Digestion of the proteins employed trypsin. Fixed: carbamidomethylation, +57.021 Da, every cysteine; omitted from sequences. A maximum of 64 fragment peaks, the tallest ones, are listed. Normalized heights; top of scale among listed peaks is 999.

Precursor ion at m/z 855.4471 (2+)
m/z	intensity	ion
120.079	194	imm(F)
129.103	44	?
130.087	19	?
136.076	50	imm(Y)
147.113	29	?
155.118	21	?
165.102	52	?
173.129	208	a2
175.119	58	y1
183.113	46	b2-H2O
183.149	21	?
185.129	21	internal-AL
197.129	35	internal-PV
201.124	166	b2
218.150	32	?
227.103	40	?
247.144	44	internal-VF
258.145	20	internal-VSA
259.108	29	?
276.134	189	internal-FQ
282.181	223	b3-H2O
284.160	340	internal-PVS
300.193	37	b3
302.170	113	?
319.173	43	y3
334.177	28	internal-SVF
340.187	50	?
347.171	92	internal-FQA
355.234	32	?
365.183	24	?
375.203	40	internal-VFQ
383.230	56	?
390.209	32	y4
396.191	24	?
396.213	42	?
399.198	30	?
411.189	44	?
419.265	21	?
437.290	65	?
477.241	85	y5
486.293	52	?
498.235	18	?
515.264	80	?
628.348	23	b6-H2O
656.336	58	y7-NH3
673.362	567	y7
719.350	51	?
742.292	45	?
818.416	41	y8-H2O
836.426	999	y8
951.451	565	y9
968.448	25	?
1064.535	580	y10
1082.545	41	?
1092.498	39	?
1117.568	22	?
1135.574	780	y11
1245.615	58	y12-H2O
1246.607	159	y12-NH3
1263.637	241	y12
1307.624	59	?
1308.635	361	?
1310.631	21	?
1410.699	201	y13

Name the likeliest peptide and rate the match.
LSVFQALDYPVSAGSR (firm, 99%)

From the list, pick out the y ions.
y1, y3, y4, y5, y7, y8, y9, y10, y11, y12 and y13.

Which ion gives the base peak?
m/z 836.426 is assigned as y8, that is, the last 8 residues (YPVSAGSR), charge 1+.